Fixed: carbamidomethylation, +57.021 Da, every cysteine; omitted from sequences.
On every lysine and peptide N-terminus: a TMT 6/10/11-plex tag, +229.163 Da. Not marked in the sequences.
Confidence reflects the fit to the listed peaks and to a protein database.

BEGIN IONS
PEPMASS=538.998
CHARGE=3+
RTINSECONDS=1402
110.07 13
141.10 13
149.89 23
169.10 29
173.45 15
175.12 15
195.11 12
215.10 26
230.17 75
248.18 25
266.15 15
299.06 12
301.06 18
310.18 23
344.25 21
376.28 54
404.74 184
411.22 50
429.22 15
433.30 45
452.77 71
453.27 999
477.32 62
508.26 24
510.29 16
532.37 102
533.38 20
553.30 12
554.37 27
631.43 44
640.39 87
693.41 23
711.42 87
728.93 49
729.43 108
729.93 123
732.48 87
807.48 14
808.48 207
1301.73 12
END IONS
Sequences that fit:
- YDLNFKK, probability 85%
Modifications: only the fixed ones; Calculated mass: 1613.9750 Da; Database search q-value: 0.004; Neutral mass: 1613.972 Da
Explained peaks: y1 376.28 | y5 2+ 554.37 | b2 508.26 | tag ion 230.17

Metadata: The sample originates from Arabidopsis thaliana. The protease used was trypsin. MS2 spectra: HCD, acquired on Q Exactive.